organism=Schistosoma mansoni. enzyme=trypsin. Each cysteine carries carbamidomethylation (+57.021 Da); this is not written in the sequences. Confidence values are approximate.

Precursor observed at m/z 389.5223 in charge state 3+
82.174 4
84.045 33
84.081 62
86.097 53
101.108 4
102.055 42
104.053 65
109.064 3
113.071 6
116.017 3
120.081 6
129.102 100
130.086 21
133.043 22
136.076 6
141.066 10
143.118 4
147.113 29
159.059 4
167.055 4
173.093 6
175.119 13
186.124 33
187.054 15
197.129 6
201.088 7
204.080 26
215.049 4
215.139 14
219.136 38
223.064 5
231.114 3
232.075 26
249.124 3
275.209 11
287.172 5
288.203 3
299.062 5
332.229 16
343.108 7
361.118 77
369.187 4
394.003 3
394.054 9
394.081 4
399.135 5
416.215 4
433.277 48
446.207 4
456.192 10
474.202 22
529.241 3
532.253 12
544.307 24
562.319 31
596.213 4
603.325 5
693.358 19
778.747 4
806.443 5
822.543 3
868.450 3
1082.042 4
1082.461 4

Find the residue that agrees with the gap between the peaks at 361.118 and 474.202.
The residue mass of leucine or isoleucine (L/I) is 113.084, which matches the gap of 113.084.

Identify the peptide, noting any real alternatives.
1. CAELMETGKK | near certain

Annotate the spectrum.
y1 (147.113); y2 (275.209); y3 (332.229); y4 (433.277); y5 (562.319); y6 (693.358); y7 (806.443); b2 (232.075); b3 (361.118); b4 (474.202); y1-H2O (129.102); y1-NH3 (130.086); y5-H2O (544.307); b3-H2O (343.108); b4-H2O (456.192); a1 (133.043); a2 (204.080); a4 (446.207); int(AE-CO) (173.093); int(GK) (186.124); int(AE) (201.088); int(TGK) (287.172); int(ETGK) (416.215); immonium E-H2O (84.045); immonium K-NH3 (84.081); immonium L/I (86.097); immonium K (101.108); immonium E (102.055); immonium M (104.053)

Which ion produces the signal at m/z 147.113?
Ion: y1. m/z: 147.113. Corresponds to the last residue (K), charge 1+.

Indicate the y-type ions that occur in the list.
y1, y2, y3, y4, y5, y6 and y7.

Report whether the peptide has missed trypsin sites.
1, C-terminal to K9.